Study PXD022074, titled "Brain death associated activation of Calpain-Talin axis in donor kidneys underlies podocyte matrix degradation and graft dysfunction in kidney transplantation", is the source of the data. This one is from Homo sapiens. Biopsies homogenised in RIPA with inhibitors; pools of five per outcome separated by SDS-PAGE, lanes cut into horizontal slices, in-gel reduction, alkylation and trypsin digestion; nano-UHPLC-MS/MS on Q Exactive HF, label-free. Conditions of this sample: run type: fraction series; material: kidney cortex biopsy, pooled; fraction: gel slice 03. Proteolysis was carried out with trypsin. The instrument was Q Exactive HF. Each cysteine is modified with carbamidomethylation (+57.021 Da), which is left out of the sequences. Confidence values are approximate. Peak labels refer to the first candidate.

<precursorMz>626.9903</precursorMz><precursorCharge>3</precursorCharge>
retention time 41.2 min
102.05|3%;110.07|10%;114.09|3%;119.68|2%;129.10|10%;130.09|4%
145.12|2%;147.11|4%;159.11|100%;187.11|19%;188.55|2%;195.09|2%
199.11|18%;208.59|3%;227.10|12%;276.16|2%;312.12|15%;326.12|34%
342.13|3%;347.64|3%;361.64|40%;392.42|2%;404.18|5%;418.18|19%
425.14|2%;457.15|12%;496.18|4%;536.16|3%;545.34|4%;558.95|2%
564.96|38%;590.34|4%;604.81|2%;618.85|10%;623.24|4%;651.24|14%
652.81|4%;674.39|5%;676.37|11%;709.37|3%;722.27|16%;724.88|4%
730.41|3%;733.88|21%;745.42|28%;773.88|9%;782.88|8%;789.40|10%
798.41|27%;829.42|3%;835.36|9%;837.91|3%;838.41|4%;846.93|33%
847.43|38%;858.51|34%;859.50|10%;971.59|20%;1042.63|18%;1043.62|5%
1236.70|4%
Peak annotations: 159.11 = a2 | 564.96 = y15+++ | 847.43 = y15++ 13C | 858.51 = y7 | 846.93 = y15++ | 745.42 = y6 | 798.41 = y14++ | 733.88 = y13++ | 971.59 = y8 | 187.11 = b2 | 1042.63 = y9 | 199.11 = internal PE-CO | 651.24 = internal PEDDGH | 457.15 = internal PEDD | 227.10 = internal PE | 676.37 = y12++ | 618.85 = y11++ | 110.07 = imm H | 789.40 = y14-H2O++ | 129.10 = y1-H2O | 674.39 = y5 | 545.34 = y4 | 1236.70 = y11 | 590.34 = y10++ | 838.41 = y15-NH3++ | 130.09 = y1-NH3 | 147.11 = y1 | 724.88 = y13-H2O++ | 102.05 = imm E | 195.09 = internal GH | 276.16 = y2 | 425.14 = internal DDGH
Suggested sequence: SVPEDDGHALLAERIEK (0.99)
PTMs: none | Monoisotopic mass: 1877.9483 Da | Share of listed intensity explained: 70% | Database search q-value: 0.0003 | Organism: Homo sapiens | Precursor neutral mass: 1877.949 Da